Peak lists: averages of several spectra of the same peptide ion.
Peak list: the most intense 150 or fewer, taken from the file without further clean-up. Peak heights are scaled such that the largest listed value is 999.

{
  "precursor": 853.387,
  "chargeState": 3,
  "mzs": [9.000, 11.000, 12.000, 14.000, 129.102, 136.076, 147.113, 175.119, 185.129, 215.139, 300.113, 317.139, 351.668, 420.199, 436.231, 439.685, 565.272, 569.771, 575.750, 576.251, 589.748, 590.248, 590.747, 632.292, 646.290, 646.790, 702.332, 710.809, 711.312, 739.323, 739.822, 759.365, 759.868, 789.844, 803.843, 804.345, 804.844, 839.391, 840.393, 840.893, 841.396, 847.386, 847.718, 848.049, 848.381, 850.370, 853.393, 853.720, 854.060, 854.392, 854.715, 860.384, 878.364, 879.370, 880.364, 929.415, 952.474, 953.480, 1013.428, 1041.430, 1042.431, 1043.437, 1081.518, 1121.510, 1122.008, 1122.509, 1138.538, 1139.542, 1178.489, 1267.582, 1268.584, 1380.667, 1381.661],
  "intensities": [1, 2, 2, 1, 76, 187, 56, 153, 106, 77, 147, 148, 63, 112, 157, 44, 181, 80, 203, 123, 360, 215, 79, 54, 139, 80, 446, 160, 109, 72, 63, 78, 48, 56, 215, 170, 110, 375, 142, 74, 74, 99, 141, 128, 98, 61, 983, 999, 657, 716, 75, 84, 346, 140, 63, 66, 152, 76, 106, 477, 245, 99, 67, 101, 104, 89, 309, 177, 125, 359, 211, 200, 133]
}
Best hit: C[Carbamidomethyl]RPGMFEYHLEGEIHHEFNR (0.99)
Modified residues: carbamidomethylation on C1; Chemical formula: C112H160N34O32S2; Explained intensity: 92%; Backbone bonds with an ion: 13 of 19; From protein: Xaa-Pro aminopeptidase (pepP, P15034); Location: 203-222; Organism: Escherichia coli
Labelled peaks:
- 853.720: p(3+) 13C
- 853.393: p(3+)
- 854.392: p(3+) 13C3
- 854.060: p(3+) 13C2
- 1041.430: b8
- 702.332: y5
- 839.391: y6
- 589.748: b9(2+)
- 1267.582: y10
- 878.364: b7
- 1138.538: y9
- 1042.431: b8 13C
- 803.843: b13(2+)
- 590.248: b9(2+) 13C
- 1268.584: y10 13C
- 1380.667: y11
- 136.076: imm. Y
- 565.272: y4
- 1139.542: y9 13C
- 804.345: b13(2+) 13C
- 710.809: b11(2+)
- 436.231: y3
- 175.119: y1
- 952.474: y7
- 317.139: b2
- 300.113: b2-NH3
- 840.393: y6 13C
- 847.718: p-H2O(3+) 13C
- 879.370: b7 13C
- 646.290: b10(2+)
- 1381.661: y11 13C
- 848.049: p-H2O(3+) 13C2
- 1178.489: b9
- 420.199: y6(2+)
- 804.844: b13(2+) 13C2
- 711.312: b11(2+) 13C
- 1013.428: a8
- 1122.008: y18(2+) 13C
- 1121.510: y18(2+)
- 1043.437: b8 13C2
- 847.386: p-H2O(3+)
- 848.381: p-H2O(3+) 13C3
- 1122.509: y18(2+) 13C2
- 860.384: b14(2+)
- 646.790: b10(2+) 13C
- 569.771: y9(2+)
- 590.747: b9(2+) 13C2
- 759.365: y12(2+)
- 953.480: y7 13C
- 841.396: y6 13C2
- 739.323: b12(2+)
- 1081.518: y8
- 351.668: y5(2+)
- 880.364: b7 13C2
- 739.822: b12(2+) 13C
- 850.370: a7
- 759.868: y12(2+) 13C
- 439.685: b7(2+)

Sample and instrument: The sample analysed here came from Escherichia coli. The peptide ions were fragmented by HCD.